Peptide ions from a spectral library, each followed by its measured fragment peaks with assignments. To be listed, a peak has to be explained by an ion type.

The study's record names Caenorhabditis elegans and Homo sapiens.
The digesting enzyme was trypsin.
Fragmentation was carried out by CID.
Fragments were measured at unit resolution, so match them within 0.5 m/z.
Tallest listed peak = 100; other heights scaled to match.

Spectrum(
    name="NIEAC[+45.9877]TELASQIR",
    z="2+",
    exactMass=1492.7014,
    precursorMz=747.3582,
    peak_list=[
    (288.05,31,"y2+"),
    (357.18,11,"b3+"),
    (416.14,19,"y3+"),
    (503.20,100,"y4+"),
    (504.15,40,"y4+ M+1"),
    (574.18,39,"y5+"),
    (575.28,15,"y5+ M+1"),
    (738.10,25,"precursor-H2O++"),
    (816.42,11,"y7+"),
    (920.16,12,"b8+"),
    (991.34,42,"b9+"),
    (1066.51,14,"y9+"),
    (1319.60,12,"b12+")
]
)
Confidence in the match: 0.99

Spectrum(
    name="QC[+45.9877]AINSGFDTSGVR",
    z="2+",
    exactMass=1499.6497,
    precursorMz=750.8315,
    peak_list=[
    (277.99,3,"b2+"),
    (331.16,2,"y3+"),
    (349.00,6,"b3+"),
    (418.11,6,"y4+"),
    (445.18,7,"b4-NH3+"),
    (462.09,4,"b4+"),
    (519.28,7,"y5+"),
    (634.22,12,"y6+"),
    (646.08,8,"b6-NH3+"),
    (741.95,100,"precursor-H2O++"),
    (781.24,4,"y7+"),
    (782.31,2,"y7+ M+1"),
    (838.33,13,"y8+"),
    (850.25,3,"b8-NH3+"),
    (925.36,12,"y9+"),
    (926.41,5,"y9+ M+1"),
    (1022.34,4,"y10-NH3+"),
    (1023.51,1,"y10-NH3+ M+1"),
    (1039.45,23,"y10+"),
    (1040.40,10,"y10+ M+1"),
    (1152.35,5,"b11-H2O+"),
    (1223.47,4,"y12+"),
    (1224.35,3,"y12+ M+1")
]
)
Confidence in the match: 0.99